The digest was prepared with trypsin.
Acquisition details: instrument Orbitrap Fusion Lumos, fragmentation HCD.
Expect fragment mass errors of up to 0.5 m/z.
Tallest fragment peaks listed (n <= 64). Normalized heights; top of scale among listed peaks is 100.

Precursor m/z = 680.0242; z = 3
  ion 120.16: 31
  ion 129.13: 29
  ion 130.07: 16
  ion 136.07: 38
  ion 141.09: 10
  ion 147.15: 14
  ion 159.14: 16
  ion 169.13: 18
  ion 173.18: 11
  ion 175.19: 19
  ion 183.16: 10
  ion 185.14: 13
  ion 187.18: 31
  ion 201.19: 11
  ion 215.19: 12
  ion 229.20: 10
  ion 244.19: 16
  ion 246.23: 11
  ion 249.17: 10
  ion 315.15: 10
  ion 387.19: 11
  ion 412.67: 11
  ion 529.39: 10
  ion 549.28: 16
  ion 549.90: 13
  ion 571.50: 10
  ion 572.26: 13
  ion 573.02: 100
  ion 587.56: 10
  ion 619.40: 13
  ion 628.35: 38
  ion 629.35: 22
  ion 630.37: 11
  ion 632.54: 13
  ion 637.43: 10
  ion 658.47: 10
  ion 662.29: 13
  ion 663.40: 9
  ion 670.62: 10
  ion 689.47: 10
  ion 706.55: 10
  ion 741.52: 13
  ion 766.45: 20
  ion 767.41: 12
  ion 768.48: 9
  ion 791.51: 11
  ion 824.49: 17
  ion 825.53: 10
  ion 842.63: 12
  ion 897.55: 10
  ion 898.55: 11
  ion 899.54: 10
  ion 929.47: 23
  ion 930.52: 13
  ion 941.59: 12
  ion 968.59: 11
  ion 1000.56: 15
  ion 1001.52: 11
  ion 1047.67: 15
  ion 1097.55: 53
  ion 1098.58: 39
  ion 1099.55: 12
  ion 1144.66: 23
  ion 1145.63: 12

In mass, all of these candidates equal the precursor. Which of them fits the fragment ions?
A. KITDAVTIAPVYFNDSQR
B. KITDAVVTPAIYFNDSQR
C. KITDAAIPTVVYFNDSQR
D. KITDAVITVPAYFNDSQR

D - KITDAVITVPAYFNDSQR.

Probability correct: 0.99
Peak assignments:
immonium F: 120.16
immonium Y: 136.07
y1: 175.19
b5: 529.39
y9(2+): 549.28
y5: 619.40
b6: 628.35
b7: 741.52
y6: 766.45
b8: 842.63
y7: 929.47
y7+i: 930.52
b9: 941.59
y8: 1000.56
y8+i: 1001.52
y9: 1097.55
y9+i: 1098.58